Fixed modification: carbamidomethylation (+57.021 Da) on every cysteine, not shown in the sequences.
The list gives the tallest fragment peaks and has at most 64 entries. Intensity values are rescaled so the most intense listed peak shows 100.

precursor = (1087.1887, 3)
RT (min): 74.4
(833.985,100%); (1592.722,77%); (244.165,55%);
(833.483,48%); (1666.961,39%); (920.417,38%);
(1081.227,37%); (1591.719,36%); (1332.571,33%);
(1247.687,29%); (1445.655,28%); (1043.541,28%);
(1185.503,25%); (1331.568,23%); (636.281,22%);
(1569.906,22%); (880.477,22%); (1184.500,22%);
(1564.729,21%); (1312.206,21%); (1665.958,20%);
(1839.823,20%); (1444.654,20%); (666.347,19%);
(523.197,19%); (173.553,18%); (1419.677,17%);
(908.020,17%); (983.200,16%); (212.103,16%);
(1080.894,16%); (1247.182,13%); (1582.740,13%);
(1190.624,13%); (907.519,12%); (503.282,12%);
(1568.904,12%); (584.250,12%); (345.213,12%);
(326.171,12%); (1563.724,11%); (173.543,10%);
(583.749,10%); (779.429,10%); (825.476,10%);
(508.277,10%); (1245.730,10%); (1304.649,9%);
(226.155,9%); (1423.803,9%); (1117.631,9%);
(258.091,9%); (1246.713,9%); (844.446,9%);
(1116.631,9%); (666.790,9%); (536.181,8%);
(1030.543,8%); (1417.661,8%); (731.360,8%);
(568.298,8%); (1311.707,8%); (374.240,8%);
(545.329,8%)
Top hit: VSLPEVLEYLYNPCYDNFYTLYENLK, 0.90
Modifications: only the fixed ones | Molecular formula: C153H219N31O46S | Calculated monoisotopic mass: 3258.5471 Da | Precursor mass error: -0.9 ppm | Intensity explained: 19% | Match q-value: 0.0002 | Source protein: E3 ubiquitin-protein ligase RNF213 (Rnf213, E9Q555) | Species: Mus musculus | Neutral mass: 3258.544 Da | Order not fixed by the main ion series: V1-Y9, L10-N12, P13-C14, N17-F18, N24-K26
Explained peaks: y14 2+ 920.417, y8 1043.541, y7 880.477, y12-H2O 1564.729, y14 1839.823, y5 666.347, y11 1419.677, y12 1582.740, y4 503.282, y6 779.429, b5-H2O 508.277, y10 1304.649, b9 1030.543, y3 374.240

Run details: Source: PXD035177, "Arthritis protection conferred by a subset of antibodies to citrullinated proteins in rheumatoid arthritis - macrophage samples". The biological material was derived from Mus musculus. Conditions of this sample: material: macrophage protein extract; treatment: LPS stimulation overnight; dose: 500 ng/ml LPS; extract: immunoprecipitation with biotinylated monoclonal antibody. Proteolysis: trypsin. Run on Orbitrap Fusion Lumos, fragmented with HCD.